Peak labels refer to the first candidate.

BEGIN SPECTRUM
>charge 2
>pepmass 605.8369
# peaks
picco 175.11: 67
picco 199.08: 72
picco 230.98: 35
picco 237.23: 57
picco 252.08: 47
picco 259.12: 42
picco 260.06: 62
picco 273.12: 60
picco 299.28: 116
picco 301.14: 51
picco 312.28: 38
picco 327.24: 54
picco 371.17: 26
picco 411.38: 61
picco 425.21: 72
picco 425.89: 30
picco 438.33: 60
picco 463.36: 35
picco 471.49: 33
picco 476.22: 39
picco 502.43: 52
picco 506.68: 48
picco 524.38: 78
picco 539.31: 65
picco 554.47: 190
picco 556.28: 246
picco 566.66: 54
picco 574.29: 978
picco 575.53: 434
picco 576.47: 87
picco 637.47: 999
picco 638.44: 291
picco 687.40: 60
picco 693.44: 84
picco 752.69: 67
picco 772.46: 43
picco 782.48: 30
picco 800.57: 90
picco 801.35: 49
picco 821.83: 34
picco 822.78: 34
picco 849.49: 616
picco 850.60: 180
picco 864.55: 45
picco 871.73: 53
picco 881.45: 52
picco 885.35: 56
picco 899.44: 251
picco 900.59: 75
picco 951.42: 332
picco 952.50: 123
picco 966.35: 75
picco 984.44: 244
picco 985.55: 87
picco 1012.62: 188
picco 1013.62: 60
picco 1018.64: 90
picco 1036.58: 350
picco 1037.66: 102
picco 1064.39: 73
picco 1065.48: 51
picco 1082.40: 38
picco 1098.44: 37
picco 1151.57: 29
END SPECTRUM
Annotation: 175.11 is y1+; 312.28 is y2+; 411.38 is y3+; 524.38 is y4+; 637.47 is y5+; 849.49 is y7+; 1012.62 is y8+; 199.08 is b1+; 574.29 is b4+; 687.40 is b5+; 800.57 is b6+; 899.44 is b7+; 1036.58 is b8+; 556.28 is b4-H2O+; 782.48 is b6-H2O+; 881.45 is b7-H2O+; 1018.64 is b8-H2O+; 772.46 is a6+; 638.44 is y5+ 13C; 850.60 is y7+ 13C; 900.59 is b7+ 13C; 1013.62 is y8+ 13C; 1037.66 is b8+ 13C
Peptide matches:
#1 [+42.0106]-RYPDLIVHR (90%)
Chemical formula: C55H87N17O14; Calculated mass: 1209.6618 Da; Precursor mass error: -2.1 ppm; Share of listed intensity explained: 61%; Backbone bonds with an ion: 7 of 8; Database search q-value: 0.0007

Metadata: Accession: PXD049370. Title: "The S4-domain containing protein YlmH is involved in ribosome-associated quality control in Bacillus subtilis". The sample comes from Bacillus subtilis subsp. subtilis str. 168. Experimental condition: strain: 168; material: cells; medium: LB; extract: anti-FLAG affinity pull-down, in-gel tryptic digest. Peptides were generated by digestion with trypsin. These spectra were measured on Q Exactive Plus. Expect fragment mass errors of up to 0.5 m/z.